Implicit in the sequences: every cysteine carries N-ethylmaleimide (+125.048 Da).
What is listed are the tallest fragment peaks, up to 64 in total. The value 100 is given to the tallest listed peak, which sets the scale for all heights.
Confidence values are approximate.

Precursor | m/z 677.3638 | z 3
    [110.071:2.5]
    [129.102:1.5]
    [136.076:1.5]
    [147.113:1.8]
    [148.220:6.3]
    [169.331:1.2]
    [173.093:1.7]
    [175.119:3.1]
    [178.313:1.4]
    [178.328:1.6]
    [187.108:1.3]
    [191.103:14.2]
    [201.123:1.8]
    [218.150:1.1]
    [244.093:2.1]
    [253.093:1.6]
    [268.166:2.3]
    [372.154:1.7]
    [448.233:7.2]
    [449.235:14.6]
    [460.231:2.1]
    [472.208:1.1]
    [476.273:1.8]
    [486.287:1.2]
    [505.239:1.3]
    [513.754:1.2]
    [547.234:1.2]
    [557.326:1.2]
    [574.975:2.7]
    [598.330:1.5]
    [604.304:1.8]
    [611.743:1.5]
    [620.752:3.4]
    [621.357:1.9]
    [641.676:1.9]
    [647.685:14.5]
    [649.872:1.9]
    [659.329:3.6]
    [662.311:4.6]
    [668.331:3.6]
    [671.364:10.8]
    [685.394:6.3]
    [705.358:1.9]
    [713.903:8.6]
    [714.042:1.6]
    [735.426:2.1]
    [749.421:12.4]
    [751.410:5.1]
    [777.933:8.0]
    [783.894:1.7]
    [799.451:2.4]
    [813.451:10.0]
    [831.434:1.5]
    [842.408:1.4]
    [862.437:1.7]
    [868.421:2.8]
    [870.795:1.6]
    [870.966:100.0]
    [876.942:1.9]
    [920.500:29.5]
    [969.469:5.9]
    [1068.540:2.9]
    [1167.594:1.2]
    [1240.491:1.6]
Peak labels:
y(2) +TA	191.103
y(7)	604.304
b(9) 2+	557.326
b(10) 2+ +Q	621.357
b(11) 2+ +G	649.872
b(12) 2+ +A	685.394
b(13) 2+ +G	713.903
b(14) 2+ +A	749.421
b(15) 2+ +G	777.933
b(16) 2+ +A	813.451
b(17) 2+ +D	870.966
b(18) 2+ +V	920.500
y(2)-H2O	173.093
p-H2O 3+	671.364
int(VT)	201.123
int(GAD)	244.093
immonium Y	136.076
Match: RYSQRPLIVQGAGAGADVTA [confident, 99%]
Monoisotopic mass: 2029.0705 Da
Cleavages seen: 10 of 19
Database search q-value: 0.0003
Neutral mass: 2029.070 Da
Termini: one end was not made by the enzyme

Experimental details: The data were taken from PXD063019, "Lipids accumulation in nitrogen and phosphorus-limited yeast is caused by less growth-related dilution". The study's record names Yarrowia lipolytica and Rhodotorula toruloides. Sample conditions: strain: IFO0880; material: cells; method: label-free data-dependent acquisition, Orbitrap Fusion Lumos. Digest: trypsin. The fragmentation method was HCD.